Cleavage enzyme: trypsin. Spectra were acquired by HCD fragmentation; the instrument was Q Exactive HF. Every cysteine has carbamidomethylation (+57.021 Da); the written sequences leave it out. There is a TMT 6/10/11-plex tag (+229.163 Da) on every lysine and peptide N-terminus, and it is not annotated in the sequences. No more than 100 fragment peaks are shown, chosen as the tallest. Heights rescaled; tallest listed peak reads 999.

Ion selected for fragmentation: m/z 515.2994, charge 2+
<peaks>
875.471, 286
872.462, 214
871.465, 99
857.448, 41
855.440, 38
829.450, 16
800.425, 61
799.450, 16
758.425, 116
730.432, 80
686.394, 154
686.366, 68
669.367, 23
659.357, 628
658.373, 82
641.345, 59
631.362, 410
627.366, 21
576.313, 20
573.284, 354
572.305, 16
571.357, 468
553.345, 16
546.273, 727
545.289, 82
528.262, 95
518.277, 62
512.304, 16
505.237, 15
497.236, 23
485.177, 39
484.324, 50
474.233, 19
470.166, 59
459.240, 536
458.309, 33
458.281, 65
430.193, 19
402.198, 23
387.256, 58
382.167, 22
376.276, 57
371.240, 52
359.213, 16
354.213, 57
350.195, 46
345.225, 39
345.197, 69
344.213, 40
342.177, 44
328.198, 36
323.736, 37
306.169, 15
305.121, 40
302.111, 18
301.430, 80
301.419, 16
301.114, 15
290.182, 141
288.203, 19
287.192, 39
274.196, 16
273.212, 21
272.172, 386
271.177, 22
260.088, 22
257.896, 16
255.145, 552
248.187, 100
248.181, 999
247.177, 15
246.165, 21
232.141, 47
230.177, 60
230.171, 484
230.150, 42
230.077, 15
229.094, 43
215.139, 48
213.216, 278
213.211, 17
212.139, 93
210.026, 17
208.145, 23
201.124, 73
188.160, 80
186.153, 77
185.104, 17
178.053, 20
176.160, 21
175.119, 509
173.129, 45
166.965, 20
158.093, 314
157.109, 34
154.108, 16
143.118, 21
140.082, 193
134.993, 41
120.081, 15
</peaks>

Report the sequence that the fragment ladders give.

The precursor appears at m/z 515.2994 with charge 2+; its neutral mass is 1028.584 Da.

y-ion ladder, read starting at the C-terminus, from H2O plus a proton (19.018):
y1 175.119: +156.101 = R
y2 272.172: +97.053 = P
y3 371.240: +99.068 = V
y4 484.324: +113.084 = L/I
y5 571.357: +87.033 = S
Remainder from the last y ion to MH+: 458.23 = a mass that would fit D + N, after taking off the terminal +229.16

Starting from a proton (1.007), the b series reads from the N-terminus:
b1 287.192: +286.185 = G with the terminal +229.16
b2 344.213: +57.021 = G
b3 459.240: +115.027 = D
b4 546.273: +87.033 = S
b5 659.357: +113.084 = L/I
b6 758.425: +99.068 = V
Remaining mass between the last b ion and MH+ - H2O: 253.16 = a mass that would fit P + R

The spectrum matches GGDSLVPR, whose calculated mass is 1028.582 Da. The ladders do not distinguish L from I.

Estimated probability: 0.99
Peak assignments:
b_4+	546.27
b_5+	659.36
y_2-NH3+	255.15
b_3+	459.24
y_1+	175.12
intact tag	230.17
y_5+	571.36
a_5+	631.36
y_2+	272.17
y_1-NH3+	158.09
b_6+	758.43
b_4-H2O+	528.26
a_6+	730.43
int SL	201.12
a_4+	518.28
b_5-H2O+	641.35
y_3-NH3+	354.21
y_3+	371.24
y_4+	484.32
int SL-CO	173.13
b_2+	344.21
b_1+	287.19
y_1-H2O+	157.11
int GDS	260.09
y_5-H2O+	553.35